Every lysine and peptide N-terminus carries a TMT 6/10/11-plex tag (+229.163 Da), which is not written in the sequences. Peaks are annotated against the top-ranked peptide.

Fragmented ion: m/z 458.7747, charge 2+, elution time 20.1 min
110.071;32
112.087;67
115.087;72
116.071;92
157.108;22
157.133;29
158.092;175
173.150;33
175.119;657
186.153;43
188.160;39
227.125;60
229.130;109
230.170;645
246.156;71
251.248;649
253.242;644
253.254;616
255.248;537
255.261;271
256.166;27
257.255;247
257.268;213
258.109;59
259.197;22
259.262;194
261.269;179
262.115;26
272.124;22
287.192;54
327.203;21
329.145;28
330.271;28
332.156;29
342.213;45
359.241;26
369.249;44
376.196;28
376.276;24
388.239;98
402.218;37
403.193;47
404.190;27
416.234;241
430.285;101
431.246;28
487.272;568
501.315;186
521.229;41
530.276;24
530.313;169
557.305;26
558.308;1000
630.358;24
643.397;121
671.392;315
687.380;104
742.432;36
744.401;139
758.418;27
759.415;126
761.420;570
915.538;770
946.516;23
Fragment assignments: 175.119 is y1, 246.156 is y2, 359.241 is y3, 501.315 is y5, 630.358 is y6, 287.192 is b1, 416.234 is b2, 487.272 is b3, 558.308 is b4, 671.392 is b5, 742.432 is b6, 157.108 is y1-H2O, 158.092 is y1-NH3, 229.130 is y2-NH3, 342.213 is y3-NH3, 259.197 is a1, 388.239 is a2, 530.313 is a4, 643.397 is a5, 256.166 is internal-AAL, 272.124 is internal-EAA, 327.203 is internal-AALA, 112.087 is Imm-R-NH3, 230.170 is intact tag
Top candidate: GEAALAR
Confidence: 99%
Lower-ranked matches: none
Modifications: only the fixed ones; Formula: C36[13C]4H70N11[15N]O12; Matched intensity: 43%; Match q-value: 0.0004; Neutral mass: 915.535 Da; Order taken from the database: none

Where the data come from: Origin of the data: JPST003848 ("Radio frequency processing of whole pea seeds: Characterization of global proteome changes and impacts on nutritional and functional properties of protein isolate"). The biological source of the sample is Lathyrus oleraceus subsp. oleraceus. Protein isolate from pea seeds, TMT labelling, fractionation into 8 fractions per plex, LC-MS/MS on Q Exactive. The sample: material: seed protein isolate. Proteolysis was carried out with trypsin. Measured on Q Exactive.